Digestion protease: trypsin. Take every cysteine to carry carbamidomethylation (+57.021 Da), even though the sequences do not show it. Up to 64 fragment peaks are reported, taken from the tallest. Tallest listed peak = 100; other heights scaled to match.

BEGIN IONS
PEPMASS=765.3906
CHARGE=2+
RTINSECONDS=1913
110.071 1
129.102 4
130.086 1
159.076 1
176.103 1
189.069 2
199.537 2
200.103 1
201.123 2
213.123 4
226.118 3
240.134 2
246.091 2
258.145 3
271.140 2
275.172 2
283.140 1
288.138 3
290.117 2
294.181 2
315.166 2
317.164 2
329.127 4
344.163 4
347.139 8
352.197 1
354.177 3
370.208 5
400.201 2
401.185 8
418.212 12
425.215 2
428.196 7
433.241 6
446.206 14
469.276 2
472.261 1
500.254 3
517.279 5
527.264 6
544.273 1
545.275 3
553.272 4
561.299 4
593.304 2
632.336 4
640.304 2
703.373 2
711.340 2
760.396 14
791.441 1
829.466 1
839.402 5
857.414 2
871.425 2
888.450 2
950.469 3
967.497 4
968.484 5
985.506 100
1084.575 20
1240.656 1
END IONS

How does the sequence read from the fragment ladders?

Since the precursor at m/z 765.3906 has charge 2+, its neutral mass is 1528.767 Da.

y series (read from the C-terminus; start 19.018, water plus a proton):
y2 275.172: +256.154 = perhaps K + Q (order unknown)
y4 433.241: +158.069 = perhaps A + S, or G + T (order unknown)
y5 561.299: +128.058 = Q
y6 632.336: +71.037 = A
y7 703.373: +71.037 = A
y8 760.396: +57.023 = G
y9 888.450: +128.054 = Q
y10 985.506: +97.056 = P
y11 1084.575: +99.069 = V
y13 1240.656: +156.081 = perhaps G + V (order unknown)
Subtract the last y ion from the whole peptide (MH+): 289.12 = a stretch of undetermined residues

We read the b series from the N-terminus, starting from a proton (1.007):
b2 159.076: +158.069 = perhaps A + S, or G + T (order unknown)
b3 290.117: +131.041 = M
b4 347.139: +57.022 = G
b5 446.206: +99.067 = V
b6 545.275: +99.069 = V

Partial sequence: (158.069 Da)MGVVPQGAAQ(158.069 Da)(256.154 Da).

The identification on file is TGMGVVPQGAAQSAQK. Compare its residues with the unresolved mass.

158.069 Da is TG, whose residues add up to 158.069.
158.069 Da is SA, whose residues add up to 158.069.
256.154 Da is QK, whose residues add up to 256.154.
Total: 1528.767 Da calculated, 1528.767 Da from the precursor.

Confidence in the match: 99%
Marked peaks:
129.10	y1-H2O
130.09	y1-NH3
159.08	b2
189.07	internal GM
200.10	internal AQ
226.12	internal PQ
246.09	internal GMG
258.15	y2-NH3
271.14	internal AAQ
275.17	y2
283.14	internal PQG
288.14	internal MGV
290.12	b3
329.13	b4-H2O
347.14	b4
354.18	internal PQGA
418.21	a5
425.22	internal PQGAA
428.20	b5-H2O
433.24	y4
446.21	b5
517.28	a6
527.26	b6-H2O
544.27	y5-NH3
545.28	b6
553.27	internal PQGAAQ
561.30	y5
632.34	y6
703.37	y7
760.40	y8
871.43	y9-NH3
888.45	y9
967.50	y10-H2O
968.48	y10-NH3
985.51	y10
1084.58	y11
1240.66	y13